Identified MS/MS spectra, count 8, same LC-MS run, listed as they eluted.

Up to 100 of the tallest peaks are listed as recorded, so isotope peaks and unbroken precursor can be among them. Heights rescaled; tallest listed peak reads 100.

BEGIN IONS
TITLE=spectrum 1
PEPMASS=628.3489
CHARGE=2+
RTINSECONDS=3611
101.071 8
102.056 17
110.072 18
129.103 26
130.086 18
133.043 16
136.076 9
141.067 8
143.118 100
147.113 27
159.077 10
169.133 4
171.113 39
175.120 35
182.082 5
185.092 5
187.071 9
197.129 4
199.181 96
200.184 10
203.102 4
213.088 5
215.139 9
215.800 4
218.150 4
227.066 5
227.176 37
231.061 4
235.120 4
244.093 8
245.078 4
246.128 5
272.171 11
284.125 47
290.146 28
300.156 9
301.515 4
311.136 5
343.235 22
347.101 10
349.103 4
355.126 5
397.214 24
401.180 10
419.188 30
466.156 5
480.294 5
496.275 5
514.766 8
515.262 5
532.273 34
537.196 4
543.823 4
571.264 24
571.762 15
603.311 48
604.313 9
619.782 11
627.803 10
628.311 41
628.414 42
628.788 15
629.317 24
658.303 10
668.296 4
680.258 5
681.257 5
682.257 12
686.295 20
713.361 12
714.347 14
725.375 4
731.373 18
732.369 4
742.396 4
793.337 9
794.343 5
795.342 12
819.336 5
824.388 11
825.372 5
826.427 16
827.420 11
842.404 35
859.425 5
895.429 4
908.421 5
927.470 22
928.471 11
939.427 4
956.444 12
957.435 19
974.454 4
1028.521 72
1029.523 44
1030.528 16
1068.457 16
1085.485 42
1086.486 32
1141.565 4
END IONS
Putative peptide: IITTTNMHPVK as its M+1 isotope
Certainty: 99%
Formula: C55H95N15O16S | Protein: Ankyrin repeat and MYND domain-containing protein 2 (ANKMY2, Q5ZMD2) | Location: 167-177 | Organism: Gallus gallus | Precursor neutral mass: 1254.683 Da (M+1 peak) | Residues the ladder does not order: N6-M7, P9-V10
Assignments: 199.181 a2, 1028.521 y9, 1029.523 y9 isotope, 227.176 b2, 147.113 y1, 129.103 y1-H2O, 343.235 y3, 927.470 y8, 130.086 y1-NH3, 110.072 immonium H, 1030.528 y9 2nd isotope, 826.427 y7, 928.471 y8 isotope, 200.184 a2 isotope, 514.766 y9++, 480.294 y4, 725.375 y6, 895.429 b8-NH3

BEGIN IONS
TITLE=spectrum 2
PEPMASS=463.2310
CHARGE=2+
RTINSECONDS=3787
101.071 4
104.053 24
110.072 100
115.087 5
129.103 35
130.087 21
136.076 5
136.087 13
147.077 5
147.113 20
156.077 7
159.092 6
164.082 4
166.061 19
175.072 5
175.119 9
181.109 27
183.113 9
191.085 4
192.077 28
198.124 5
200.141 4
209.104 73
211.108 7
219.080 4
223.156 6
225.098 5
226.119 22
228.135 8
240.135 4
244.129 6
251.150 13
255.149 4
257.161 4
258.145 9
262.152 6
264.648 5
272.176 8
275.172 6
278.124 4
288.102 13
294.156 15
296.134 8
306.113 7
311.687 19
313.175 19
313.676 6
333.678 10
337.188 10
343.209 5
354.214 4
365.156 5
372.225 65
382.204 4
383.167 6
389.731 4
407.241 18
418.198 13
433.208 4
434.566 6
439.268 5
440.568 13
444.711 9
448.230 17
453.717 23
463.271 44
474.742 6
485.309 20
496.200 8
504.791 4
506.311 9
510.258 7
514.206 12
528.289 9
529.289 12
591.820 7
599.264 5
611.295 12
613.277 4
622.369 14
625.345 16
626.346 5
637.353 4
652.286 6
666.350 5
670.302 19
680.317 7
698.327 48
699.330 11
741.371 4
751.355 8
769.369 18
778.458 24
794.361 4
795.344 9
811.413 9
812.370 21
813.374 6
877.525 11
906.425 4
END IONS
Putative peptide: LNSYWSR
Certainty: 90%
Formula: C42H60N12O12 | Protein: Small ribosomal subunit protein mS39 (PTCD3, A0A8V0YWH6) | Location: 443-449 | Organism: Gallus gallus | Precursor neutral mass: 924.447 Da | Residues the ladder does not order: none
Assignments: 698.327 y5, 812.370 y6, 448.230 y3, 611.295 y4, 699.330 y5 isotope, 175.119 y1, 795.344 y6-NH3, 228.135 b2, 680.317 y5-H2O, 211.108 b2-NH3, 813.374 y6 isotope, 262.152 y2, 159.092 immonium W, 136.076 immonium Y, 200.141 a2, 794.361 y6-H2O

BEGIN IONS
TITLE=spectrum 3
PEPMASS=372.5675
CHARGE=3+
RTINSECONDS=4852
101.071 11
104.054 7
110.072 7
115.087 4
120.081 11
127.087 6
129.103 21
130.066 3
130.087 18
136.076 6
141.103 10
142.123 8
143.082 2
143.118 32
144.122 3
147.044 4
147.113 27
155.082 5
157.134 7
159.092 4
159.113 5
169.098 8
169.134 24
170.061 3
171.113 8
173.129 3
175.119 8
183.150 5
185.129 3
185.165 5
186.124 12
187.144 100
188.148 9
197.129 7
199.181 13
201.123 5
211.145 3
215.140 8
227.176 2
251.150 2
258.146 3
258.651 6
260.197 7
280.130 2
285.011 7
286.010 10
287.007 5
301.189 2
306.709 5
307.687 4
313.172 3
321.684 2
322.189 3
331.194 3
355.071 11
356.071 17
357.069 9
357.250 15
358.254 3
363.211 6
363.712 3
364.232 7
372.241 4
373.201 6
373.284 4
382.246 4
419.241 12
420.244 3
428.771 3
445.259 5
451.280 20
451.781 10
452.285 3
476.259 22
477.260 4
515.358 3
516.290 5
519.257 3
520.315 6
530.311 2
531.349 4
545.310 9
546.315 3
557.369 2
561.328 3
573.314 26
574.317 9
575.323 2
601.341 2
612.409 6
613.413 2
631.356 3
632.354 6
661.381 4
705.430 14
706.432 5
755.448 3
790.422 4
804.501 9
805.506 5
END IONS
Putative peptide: TIPVK[Carbamidomethyl]YPLK
Certainty: 90%
Formula: C54H90N12O13 | Protein: Isoleucine--tRNA ligase, cytoplasmic (IARS, A0A8V1AAK5) | Location: 857-865 | Organism: Gallus gallus | Precursor neutral mass: 1114.681 Da | Residues the ladder does not order: T1-I2
Assignments: 187.144 a2, 147.113 y1, 129.103 y1-H2O, 451.280 y7++, 130.087 y1-NH3, 357.250 y3, 705.430 y5, 451.781 y7++ isotope, 545.310 internal PVK[Carbamidomethyl]Y, 188.148 a2 isotope, 804.501 y6, 215.140 b2, 260.197 y2, 197.129 b2-H2O, 520.315 y4, 136.076 immonium Y, 706.432 y5 isotope, 805.506 y6 isotope, 382.246 internal PVK[Carbamidomethyl], 546.315 internal PVK[Carbamidomethyl]Y isotope, 358.254 y3 isotope, 755.448 internal PVK[Carbamidomethyl]YPL, 452.285 y7++ 2nd isotope, 301.189 y7+++

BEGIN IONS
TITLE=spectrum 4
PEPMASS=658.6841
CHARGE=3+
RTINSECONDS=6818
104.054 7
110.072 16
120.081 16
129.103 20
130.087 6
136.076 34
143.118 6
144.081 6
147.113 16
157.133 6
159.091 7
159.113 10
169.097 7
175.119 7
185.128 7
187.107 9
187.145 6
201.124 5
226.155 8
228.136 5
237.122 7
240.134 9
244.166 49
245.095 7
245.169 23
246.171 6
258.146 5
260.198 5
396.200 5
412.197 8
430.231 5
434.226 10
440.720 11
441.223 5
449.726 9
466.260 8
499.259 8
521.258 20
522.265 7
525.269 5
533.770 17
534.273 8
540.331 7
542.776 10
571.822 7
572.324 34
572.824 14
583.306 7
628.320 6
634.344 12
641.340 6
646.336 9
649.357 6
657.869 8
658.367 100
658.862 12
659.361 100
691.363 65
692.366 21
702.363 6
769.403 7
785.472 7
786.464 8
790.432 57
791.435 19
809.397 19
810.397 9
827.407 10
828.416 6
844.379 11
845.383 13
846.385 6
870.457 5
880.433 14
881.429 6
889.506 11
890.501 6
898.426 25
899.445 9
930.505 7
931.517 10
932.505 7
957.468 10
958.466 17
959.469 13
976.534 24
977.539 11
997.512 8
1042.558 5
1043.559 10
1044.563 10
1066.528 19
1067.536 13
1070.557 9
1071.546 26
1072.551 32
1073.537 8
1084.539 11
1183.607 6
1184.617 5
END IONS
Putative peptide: EPRPPSYAVSVVGLSGTEK as its M+1 isotope
Certainty: 99%
Formula: C87H141N23O29 | Protein: Rho GTPase-activating protein 5 (ARHGAP5, A0A8V0XQ98) | Location: 7-25 | Organism: Gallus gallus | Precursor neutral mass: 1973.030 Da (M+1 peak) | Residues the ladder does not order: E1-Y7, G16-E18
Assignments: 691.363 y7, 790.432 y8, 136.076 immonium Y, 976.534 y10, 692.366 y7 isotope, 521.258 y5, 129.103 y1-H2O, 1066.528 b10-H2O, 791.435 y8 isotope, 809.397 b7-H2O, 533.770 b10-H2O++, 147.113 y1, 880.433 b8-H2O, 1067.536 b10-H2O isotope, 634.344 y6, 977.539 y10 isotope, 889.506 y9, 440.720 b8-H2O++, 1084.539 b10, 827.407 b7, 434.226 y4, 159.113 internal VS-CO, 542.776 b10++, 810.397 b7-H2O isotope, 646.336 b6-H2O, 187.107 internal VS, 449.726 b8++, 997.512 b9, 499.259 b9++, 534.273 b10-H2O++ isotope, 169.097 internal VS-H2O, 583.306 b11-H2O++, 522.265 y5 isotope, 881.429 b8-H2O isotope, 130.087 y1-NH3, 828.416 b7 isotope, 1183.607 b11, 201.124 internal LS, 258.146 y2-H2O, 1184.617 b11 isotope, 441.223 b8-H2O++ isotope

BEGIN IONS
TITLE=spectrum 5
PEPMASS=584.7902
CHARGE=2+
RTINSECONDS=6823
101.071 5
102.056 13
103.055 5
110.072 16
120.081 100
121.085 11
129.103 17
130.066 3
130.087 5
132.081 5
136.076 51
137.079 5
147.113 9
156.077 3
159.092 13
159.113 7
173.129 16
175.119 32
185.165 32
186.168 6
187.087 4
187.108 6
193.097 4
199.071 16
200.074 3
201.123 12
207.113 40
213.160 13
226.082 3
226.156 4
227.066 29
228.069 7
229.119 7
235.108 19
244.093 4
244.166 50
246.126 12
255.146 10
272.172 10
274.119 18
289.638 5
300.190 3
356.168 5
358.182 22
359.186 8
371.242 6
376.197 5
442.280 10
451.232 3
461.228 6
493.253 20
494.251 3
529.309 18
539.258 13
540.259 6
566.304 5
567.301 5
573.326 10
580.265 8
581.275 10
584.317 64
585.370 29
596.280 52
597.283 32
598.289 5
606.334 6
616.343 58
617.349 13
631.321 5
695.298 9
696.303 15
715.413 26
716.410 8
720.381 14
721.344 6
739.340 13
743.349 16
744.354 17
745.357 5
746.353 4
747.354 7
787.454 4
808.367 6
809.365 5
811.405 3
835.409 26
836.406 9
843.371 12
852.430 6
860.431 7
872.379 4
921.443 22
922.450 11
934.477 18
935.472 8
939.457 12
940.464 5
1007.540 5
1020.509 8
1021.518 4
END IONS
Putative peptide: SFVDNIGFNR
Certainty: 99%
Formula: C52H77N15O16 | Protein: Zinc finger BED-type containing 4 (ZBED4, A0A8V0Y3W0) | Location: 670-679 | Organism: Gallus gallus | Precursor neutral mass: 1167.566 Da | Termini: one end was not made by the enzyme | Residues the ladder does not order: S1-F2, G7-N9
Assignments: 120.081 immonium F, 207.113 a2, 175.119 y1, 835.409 y7, 493.253 y4, 235.108 b2, 934.477 y8, 720.381 y6, 121.085 immonium F isotope, 836.406 y7 isotope, 935.472 y8 isotope, 606.334 y5

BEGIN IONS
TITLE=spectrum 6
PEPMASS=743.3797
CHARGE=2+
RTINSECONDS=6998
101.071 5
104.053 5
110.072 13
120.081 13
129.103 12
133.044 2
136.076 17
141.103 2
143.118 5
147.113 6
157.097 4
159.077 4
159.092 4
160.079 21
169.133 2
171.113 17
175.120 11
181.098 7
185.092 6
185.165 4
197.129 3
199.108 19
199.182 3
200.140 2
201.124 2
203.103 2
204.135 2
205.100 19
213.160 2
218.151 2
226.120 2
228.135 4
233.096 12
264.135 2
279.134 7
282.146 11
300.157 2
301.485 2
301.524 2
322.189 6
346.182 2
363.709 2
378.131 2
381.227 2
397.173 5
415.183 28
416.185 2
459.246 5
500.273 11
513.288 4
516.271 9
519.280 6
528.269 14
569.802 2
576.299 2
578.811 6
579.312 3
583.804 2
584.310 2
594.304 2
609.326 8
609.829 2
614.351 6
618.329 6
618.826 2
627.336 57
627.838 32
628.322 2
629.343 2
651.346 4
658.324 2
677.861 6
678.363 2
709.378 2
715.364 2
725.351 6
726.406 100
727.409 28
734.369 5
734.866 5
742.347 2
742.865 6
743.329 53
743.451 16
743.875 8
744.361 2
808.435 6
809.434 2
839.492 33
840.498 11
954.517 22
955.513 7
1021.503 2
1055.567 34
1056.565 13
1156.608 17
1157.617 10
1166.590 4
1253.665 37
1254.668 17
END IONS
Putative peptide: MTPTTDLPLGHFR
Certainty: 99%
Formula: C66H104N18O19S | Precursor neutral mass: 1484.745 Da | Termini: one end was not made by the enzyme | Residues the ladder does not order: P8-L9
Assignments: 726.406 y6, 627.336 y11++, 1253.665 y11, 1055.567 y9, 839.492 y7, 627.838 y11++ isotope, 415.183 internal PTTD, 727.409 y6 isotope, 954.517 y8, 199.108 internal TP, 205.100 a2, 1254.668 y11 isotope, 171.113 internal LG, 1156.608 y10, 528.269 internal PTTDL, 1056.565 y9 isotope, 110.072 immonium H, 120.081 immonium F, 233.096 b2, 840.498 y7 isotope, 282.146 internal TPT-H2O, 175.120 y1, 1157.617 y10 isotope, 516.271 y4, 955.513 y8 isotope, 181.098 internal TP-H2O, 322.189 y2, 578.811 y10++, 618.329 y11-H2O++, 519.280 y9-H2O++, 677.861 y12++, 185.092 internal TT-H2O, 459.246 y3, 143.118 internal LG-CO, 734.369 p-H2O++, 104.053 immonium M, 734.866 p-H2O++ isotope, 579.312 y10++ isotope, 416.185 internal PTTD isotope, 203.103 internal TT, 363.709 y6++, 569.802 y10-H2O++, 300.157 internal TPT, 618.826 y11-H2O++ isotope, 678.363 y12++ isotope, 709.378 y6-NH3

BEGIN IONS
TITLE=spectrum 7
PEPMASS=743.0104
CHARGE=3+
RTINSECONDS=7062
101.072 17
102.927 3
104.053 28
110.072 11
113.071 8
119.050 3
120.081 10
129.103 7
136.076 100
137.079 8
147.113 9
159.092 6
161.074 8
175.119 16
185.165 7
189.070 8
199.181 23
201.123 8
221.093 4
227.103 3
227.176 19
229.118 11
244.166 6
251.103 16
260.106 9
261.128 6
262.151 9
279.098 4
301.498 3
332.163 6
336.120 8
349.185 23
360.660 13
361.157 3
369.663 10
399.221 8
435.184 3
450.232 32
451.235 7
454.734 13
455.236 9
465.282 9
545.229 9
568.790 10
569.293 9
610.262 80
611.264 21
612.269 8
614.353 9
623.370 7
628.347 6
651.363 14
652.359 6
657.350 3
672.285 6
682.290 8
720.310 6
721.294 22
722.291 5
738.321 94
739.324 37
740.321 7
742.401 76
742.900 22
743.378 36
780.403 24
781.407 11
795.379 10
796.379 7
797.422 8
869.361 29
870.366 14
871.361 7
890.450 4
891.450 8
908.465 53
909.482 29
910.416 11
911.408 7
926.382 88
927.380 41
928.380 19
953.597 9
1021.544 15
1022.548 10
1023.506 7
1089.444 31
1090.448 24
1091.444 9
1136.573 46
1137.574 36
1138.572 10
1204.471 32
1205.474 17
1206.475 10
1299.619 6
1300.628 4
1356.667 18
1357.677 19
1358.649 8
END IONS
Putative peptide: LLTHWEQIDYGMQC[Carbamidomethyl]TSSR as its M+2 isotope
Certainty: 99%
Formula: C95H145N27O31S2 | Protein: ORM1-like protein 2 (ORMDL2, Q5ZIU0) | Location: 82-99 | Organism: Gallus gallus | Precursor neutral mass: 2226.009 Da (M+2 peak) | Residues the ladder does not order: T3-H4
Assignments: 136.076 immonium Y, 738.321 y6, 926.382 y8, 610.262 y5, 908.465 b7, 1136.573 b9, 927.380 y8 isotope, 739.324 y6 isotope, 1137.574 b9 isotope, 450.232 y4, 1204.471 y10, 1089.444 y9, 869.361 y7, 104.053 immonium M, 780.403 b6, 1090.448 y9 isotope, 199.181 a2, 349.185 y3, 721.294 y6-NH3, 611.264 y5 isotope, 1357.677 b11 isotope, 227.176 b2, 928.380 y8 2nd isotope, 1356.667 b11, 1205.474 y10 isotope, 101.072 immonium Q, 175.119 y1, 251.103 internal DY-CO, 1021.544 b8, 870.366 y7 isotope, 651.363 b5, 360.660 y6-H2O++, 454.734 b7++, 110.072 immonium H, 781.407 b6 isotope, 229.118 internal ID, 568.790 b9++, 1138.572 b9 2nd isotope, 1206.475 y10 2nd isotope, 1022.548 b8 isotope, 369.663 y6++, 465.282 b4, 455.236 b7++ isotope, 1091.444 y9 2nd isotope, 569.293 b9++ isotope, 545.229 y9++, 260.106 internal MQ, 262.151 y2, 891.450 b7-H2O isotope, 161.074 internal GM-CO, 137.079 immonium Y isotope, 201.123 internal ID-CO, 612.269 y5 2nd isotope, 189.070 internal GM, 336.120 internal DYG, 451.235 y4 isotope, 740.321 y6 2nd isotope, 623.370 a5, 159.092 immonium W, 720.310 y6-H2O, 722.291 y6-NH3 isotope, 279.098 internal DY, 221.093 internal YG, 890.450 b7-H2O, 435.184 y7++

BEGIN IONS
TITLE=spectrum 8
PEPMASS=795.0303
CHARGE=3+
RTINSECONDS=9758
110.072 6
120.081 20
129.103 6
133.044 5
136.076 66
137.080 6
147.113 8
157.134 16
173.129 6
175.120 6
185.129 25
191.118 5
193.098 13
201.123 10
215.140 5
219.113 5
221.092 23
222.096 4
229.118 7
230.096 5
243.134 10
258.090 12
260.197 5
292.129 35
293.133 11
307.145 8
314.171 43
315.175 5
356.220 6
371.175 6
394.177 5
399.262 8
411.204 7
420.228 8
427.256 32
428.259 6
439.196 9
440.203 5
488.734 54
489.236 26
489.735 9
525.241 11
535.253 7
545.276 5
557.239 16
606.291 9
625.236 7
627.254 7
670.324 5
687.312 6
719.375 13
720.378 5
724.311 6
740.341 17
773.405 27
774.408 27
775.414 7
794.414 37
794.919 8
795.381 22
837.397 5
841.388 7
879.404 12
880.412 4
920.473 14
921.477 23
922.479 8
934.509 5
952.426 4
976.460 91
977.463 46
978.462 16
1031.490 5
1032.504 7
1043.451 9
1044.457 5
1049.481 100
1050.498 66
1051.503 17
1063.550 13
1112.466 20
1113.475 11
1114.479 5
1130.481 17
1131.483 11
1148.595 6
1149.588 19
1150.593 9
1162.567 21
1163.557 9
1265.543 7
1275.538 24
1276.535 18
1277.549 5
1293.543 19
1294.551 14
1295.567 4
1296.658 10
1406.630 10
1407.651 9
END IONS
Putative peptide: DLC[Carbamidomethyl]THITSDSYIPC[Carbamidomethyl]LADLC[Carbamidomethyl]K as its M+1 isotope
Certainty: 99%
Formula: C100H160N26O35S3 | Protein: Syndetin (VPS50, Q5ZKV9) | Location: 293-312 | Organism: Gallus gallus | Precursor neutral mass: 2382.069 Da (M+1 peak) | Residues the ladder does not order: D1-L2, C3-H5, S8-D9
Assignments: 976.460 y8, 136.076 immonium Y, 488.734 y8++, 977.463 y8 isotope, 489.236 y8++ isotope, 1275.538 b11-H2O, 1112.466 b10-H2O, 1293.543 b11, 1276.535 b11-H2O isotope, 1130.481 b10, 740.341 b6, 978.462 y8 2nd isotope, 557.239 internal PC[Carbamidomethyl]LAD, 1294.551 b11 isotope, 719.375 y6, 879.404 y7, 1131.483 b10 isotope, 1113.475 b10-H2O isotope, 201.123 a2, 1406.630 b12, 606.291 y5, 1043.451 b9, 489.735 y8++ 2nd isotope, 420.228 y3, 307.145 y2, 147.113 y1, 627.254 b5, 535.253 y4, 1265.543 a11, 841.388 b7, 229.118 b2, 110.072 immonium H, 371.175 internal IPC[Carbamidomethyl], 129.103 y1-H2O, 137.080 immonium Y isotope, 133.044 immonium C(cam), 545.276 y9++, 720.378 y6 isotope, 1114.479 b10-H2O 2nd isotope, 670.324 y11++, 1044.457 b9 isotope, 880.412 y7 isotope

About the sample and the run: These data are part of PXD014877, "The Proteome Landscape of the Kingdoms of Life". Sample conditions: organism: Gallus gallus; fraction: high-pH fraction 7. Proteolysis: trypsin. Fragmentation by HCD; spectra measured on Q Exactive.